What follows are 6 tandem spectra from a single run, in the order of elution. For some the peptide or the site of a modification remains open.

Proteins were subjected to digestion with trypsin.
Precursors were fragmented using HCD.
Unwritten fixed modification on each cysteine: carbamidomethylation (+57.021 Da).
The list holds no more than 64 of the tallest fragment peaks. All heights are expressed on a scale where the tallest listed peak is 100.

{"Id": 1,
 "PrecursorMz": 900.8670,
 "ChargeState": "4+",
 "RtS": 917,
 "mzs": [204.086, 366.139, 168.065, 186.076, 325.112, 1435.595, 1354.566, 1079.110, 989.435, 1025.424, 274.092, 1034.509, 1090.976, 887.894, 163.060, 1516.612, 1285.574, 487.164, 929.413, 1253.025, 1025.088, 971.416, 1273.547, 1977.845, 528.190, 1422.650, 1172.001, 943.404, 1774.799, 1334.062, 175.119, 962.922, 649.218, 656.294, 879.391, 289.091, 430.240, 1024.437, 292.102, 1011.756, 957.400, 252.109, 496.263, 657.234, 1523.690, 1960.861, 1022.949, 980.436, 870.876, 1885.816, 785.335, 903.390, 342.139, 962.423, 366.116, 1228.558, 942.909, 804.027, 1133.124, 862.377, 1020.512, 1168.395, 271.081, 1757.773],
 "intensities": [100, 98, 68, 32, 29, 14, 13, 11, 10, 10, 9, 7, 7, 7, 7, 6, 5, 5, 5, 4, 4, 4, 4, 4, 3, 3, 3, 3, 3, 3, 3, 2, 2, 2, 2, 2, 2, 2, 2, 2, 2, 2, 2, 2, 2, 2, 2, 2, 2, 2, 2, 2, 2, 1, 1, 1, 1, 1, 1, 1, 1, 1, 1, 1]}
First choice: NHTHGACLVECPSHR, glycosylated (about 1826 Da of glycan, composition uncertain), 0.90
Matched peaks:
- HexNAc, 204.086
- HexHexNAc, 366.139
- HexNAc-2H2O, 168.065
- HexNAc-H2O, 186.076
- Y1^2, 989.435
- Y2^2, 1090.976
- Y0^2, 887.894
- y11, 1285.574
- Y4^2, 1253.025
- Hex2HexNAc, 528.190
- Y3^2, 1172.001
- Y0, 1774.799
- Y5^2, 1334.062
- y1, 175.119
- y5, 656.294
- b2, 252.109
- y4, 496.263
- y13, 1523.690
- y6, 785.335
- y10, 1228.558

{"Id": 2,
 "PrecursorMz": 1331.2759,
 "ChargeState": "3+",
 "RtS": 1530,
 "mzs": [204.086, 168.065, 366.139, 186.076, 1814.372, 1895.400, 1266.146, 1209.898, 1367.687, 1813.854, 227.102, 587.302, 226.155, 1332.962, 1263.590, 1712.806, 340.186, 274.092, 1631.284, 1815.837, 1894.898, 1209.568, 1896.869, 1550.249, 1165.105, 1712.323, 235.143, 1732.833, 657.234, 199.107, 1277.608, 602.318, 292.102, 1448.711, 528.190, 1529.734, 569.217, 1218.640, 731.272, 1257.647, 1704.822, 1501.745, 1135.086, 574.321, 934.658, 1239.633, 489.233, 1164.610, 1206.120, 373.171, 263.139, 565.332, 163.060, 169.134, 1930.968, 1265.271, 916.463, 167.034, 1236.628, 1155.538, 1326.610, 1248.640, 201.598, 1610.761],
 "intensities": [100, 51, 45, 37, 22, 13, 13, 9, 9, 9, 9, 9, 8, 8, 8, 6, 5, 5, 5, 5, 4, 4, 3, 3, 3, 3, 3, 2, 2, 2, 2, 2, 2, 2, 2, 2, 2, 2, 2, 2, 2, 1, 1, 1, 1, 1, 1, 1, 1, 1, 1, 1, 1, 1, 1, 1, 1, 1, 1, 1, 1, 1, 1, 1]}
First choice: VYPELPKPSISSNNSKPVEDK carrying about 1664 Da of N-glycan of unsettled composition, 0.90
Matched peaks:
- HexNAc, 204.086
- HexNAc-2H2O, 168.065
- HexHexNAc, 366.139
- HexNAc-H2O, 186.076
- Y1^2, 1266.146
- Y2^2, 1367.687
- PE internal, 227.102
- y5, 587.302
- PK internal, 226.155
- PEL internal, 340.186
- Y0^2 13C, 1165.105
- a2, 235.143
- PE-CO internal, 199.107
- b5, 602.318
- Y3^2, 1448.711
- Hex2HexNAc, 528.190
- Y4^2, 1529.734
- y14, 1501.745
- a5, 574.321
- b4, 489.233
- Y0^2, 1164.610
- y3-H2O, 373.171
- b2, 263.139
- PELPK internal, 565.332
- y8, 916.463
- Y5^2, 1610.761

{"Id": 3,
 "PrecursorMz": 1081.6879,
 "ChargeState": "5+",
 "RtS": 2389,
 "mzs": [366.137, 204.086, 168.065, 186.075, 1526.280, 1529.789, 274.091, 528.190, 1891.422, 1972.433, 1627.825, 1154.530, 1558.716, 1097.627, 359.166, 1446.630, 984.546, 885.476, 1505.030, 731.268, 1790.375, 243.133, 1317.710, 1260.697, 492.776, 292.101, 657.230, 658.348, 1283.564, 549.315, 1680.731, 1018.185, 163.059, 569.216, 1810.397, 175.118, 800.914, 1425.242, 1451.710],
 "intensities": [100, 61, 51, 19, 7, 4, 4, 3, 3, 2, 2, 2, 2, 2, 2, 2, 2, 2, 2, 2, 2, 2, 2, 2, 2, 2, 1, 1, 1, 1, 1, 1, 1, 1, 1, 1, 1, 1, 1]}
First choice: RSDSVILNVLYGPDAPTISPLNTSYR plus an N-glycan near 2556 Da; its composition is open, 0.90
Matched peaks:
- HexHexNAc, 366.137
- HexNAc, 204.086
- HexNAc-2H2O, 168.065
- HexNAc-H2O, 186.075
- Y1^2, 1526.280
- b14, 1529.789
- Hex2HexNAc, 528.190
- Y2^2, 1627.825
- b10, 1097.627
- b3, 359.166
- b9, 984.546
- b8, 885.476
- b12, 1317.710
- b11, 1260.697
- b9^2, 492.776
- b6, 658.348
- b10^2, 549.315
- y1, 175.118
- b15^2, 800.914

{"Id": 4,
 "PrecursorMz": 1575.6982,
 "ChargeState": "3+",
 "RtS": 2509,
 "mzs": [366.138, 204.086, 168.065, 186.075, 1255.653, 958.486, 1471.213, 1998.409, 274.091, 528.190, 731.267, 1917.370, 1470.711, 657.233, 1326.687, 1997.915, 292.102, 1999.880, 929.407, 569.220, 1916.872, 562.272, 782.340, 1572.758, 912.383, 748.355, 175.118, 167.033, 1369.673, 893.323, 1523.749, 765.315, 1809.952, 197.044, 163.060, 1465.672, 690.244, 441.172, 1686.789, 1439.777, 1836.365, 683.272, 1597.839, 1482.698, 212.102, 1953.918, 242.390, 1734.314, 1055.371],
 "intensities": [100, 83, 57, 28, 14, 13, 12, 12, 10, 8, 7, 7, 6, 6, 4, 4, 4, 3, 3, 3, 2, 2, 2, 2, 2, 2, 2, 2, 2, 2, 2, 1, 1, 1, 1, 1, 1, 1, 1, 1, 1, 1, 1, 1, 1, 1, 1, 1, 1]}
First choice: NPNNDQVFPNGTLAPSIPIWGGSWR carrying about 1988 Da of N-glycan of unsettled composition, 0.90
Matched peaks:
- HexHexNAc, 366.138
- HexNAc, 204.086
- HexNAc-2H2O, 168.065
- HexNAc-H2O, 186.075
- y11, 1255.653
- y8, 958.486
- Y1^2 13C, 1471.213
- Hex2HexNAc, 528.190
- Y1^2, 1470.711
- y12, 1326.687
- b8, 929.407
- y5, 562.272
- b7, 782.340
- b8-NH3, 912.383
- y6, 748.355
- y1, 175.118
- b7-NH3, 765.315
- b14-NH3, 1465.672
- PNND internal, 441.172
- y13, 1439.777
- b6, 683.272
- y15, 1597.839
- b14, 1482.698
- b2, 212.102
- Y4^2, 1734.314

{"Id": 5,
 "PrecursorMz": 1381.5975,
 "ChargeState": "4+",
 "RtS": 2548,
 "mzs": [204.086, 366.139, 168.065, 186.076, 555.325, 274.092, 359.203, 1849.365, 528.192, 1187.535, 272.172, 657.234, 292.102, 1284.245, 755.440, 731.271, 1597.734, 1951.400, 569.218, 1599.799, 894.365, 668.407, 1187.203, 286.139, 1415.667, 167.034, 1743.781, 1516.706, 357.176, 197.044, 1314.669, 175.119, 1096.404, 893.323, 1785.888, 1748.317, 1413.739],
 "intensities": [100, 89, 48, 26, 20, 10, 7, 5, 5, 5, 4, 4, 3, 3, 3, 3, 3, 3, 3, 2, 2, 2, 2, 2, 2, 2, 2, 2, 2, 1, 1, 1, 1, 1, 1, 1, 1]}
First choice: not identified

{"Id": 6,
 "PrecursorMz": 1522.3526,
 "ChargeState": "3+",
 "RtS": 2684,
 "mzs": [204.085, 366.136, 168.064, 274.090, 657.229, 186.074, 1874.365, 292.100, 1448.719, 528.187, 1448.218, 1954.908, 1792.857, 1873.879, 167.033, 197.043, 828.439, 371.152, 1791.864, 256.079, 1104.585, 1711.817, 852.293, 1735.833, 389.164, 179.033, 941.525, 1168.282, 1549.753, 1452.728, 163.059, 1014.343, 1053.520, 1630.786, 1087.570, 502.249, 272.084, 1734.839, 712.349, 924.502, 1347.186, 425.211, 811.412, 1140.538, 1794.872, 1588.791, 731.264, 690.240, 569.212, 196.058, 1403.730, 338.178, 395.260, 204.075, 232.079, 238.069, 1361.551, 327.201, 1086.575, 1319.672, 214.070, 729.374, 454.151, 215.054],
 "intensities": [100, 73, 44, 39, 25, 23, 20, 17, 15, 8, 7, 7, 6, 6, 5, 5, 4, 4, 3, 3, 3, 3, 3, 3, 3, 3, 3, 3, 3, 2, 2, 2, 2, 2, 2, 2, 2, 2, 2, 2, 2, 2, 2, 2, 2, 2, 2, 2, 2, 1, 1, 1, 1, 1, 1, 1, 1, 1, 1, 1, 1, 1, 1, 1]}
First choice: SDSVILNVLYGPDAPTISPLN(HexNAc3Hex6NeuAc1)TSYR, 0.90
Matched peaks:
- HexNAc, 204.085
- HexHexNAc, 366.136
- HexNAc-2H2O, 168.064
- NeuAc-H2O, 274.090
- HexHexNAcNeuAc, 657.229
- HexNAc-H2O, 186.074
- NeuAc, 292.100
- Y1^2 13C, 1448.719
- Hex2HexNAc, 528.187
- Y1^2, 1448.218
- Y5^2, 1792.857
- b8, 828.439
- b4-H2O, 371.152
- b10, 1104.585
- Y4^2, 1711.817
- y16-NH3 13C, 1735.833
- b4, 389.164
- b9, 941.525
- Y2^2, 1549.753
- Y3^2, 1630.786
- b10-NH3, 1087.570
- b5, 502.249
- b3-H2O, 272.084
- y16-NH3, 1734.839
- b7-NH3, 712.349
- b9-NH3, 924.502
- y3, 425.211
- b8-NH3, 811.412
- y15, 1588.791
- y2, 338.178
- LNV internal, 327.201
- b10-H2O, 1086.575
- y12, 1319.672
- b7, 729.374